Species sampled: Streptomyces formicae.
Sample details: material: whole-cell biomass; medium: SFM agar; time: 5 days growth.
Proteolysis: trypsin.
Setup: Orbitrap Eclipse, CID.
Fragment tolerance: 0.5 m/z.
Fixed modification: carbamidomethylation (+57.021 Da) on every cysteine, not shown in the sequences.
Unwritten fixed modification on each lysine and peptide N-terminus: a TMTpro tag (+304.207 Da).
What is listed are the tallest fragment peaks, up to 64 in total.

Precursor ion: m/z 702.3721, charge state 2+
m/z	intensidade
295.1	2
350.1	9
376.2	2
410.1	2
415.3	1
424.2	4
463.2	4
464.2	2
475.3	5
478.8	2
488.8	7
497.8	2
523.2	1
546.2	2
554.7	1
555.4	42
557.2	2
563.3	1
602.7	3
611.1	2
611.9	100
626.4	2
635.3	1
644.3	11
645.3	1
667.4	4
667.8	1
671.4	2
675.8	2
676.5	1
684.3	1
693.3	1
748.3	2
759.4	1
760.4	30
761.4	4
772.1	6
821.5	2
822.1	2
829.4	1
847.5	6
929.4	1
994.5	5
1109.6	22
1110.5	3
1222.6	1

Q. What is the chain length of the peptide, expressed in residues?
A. 10 residues in total.

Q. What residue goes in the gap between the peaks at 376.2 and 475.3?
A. The interval measures 99.1 and matches valine (V), residue mass 99.1.

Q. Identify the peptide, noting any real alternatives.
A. AVDGISFDLY
Confidence: 99%
Other contenders: none

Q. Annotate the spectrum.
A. 295.1 (y2) | 557.2 (y4) | 644.3 (y5) | 376.2 (b1) | 475.3 (b2) | 760.4 (b5) | 847.5 (b6) | 994.5 (b7) | 1109.6 (b8) | 1222.6 (b9) | 645.3 (y5 13C) | 761.4 (b5 13C) | 1110.5 (b8 13C)

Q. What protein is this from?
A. Oligopeptide transport ATP-binding protein OppF (KY5_5215, A0A291QFJ7), residues 75 to 84.

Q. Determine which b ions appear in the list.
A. b1, b2, b5, b6, b7, b8 and b9.

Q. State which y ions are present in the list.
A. y2, y4 and y5.

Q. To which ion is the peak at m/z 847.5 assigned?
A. The peak at m/z 847.5 comes from b6, that is, the first 6 residues (AVDGIS), charge 1+.